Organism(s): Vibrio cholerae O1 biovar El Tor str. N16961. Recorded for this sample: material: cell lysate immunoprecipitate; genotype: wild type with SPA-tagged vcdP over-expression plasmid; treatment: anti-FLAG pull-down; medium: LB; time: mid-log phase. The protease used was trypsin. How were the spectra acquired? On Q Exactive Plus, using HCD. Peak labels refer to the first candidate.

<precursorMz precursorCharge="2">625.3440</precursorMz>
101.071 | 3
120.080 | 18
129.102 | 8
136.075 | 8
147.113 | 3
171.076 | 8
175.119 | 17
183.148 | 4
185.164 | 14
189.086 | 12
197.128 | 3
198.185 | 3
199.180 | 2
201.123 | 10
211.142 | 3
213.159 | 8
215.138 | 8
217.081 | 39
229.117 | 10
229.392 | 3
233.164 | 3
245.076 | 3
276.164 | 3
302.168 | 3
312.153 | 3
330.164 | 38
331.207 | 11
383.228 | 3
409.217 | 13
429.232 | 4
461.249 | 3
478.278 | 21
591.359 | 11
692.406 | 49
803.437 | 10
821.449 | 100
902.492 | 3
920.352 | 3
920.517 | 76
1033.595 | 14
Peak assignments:
175.119: y1
331.207: y3
478.278: y4
591.359: y5
692.406: y6
821.449: y7
920.517: y8
1033.595: y9
217.081: b2
330.164: b3
429.232: b4
461.249: y4-NH3
803.437: y7-H2O
312.153: b3-H2O
189.086: a2
302.168: a3
185.164: int(IV-CO)
197.128: int(TI-H2O)
201.123: int(DI-CO)
213.159: int(IV)
215.138: int(TI)
229.117: int(DI)
120.080: F immonium
Possible peptides:
1. TDIVETIFGVR - 0.99
PTMs: none | Theoretical neutral mass: 1248.6714 Da | Precursor error: +1.6 ppm | Bonds covered: 8 of 10 | Protein match: Galactose/methyl galactoside import ATP-binding protein MglA (mglA, Q9KSD1) | Protein positions: 299-309 | Taxon: Vibrio cholerae | Order not shown by the fragments: T1-D2, G9-V10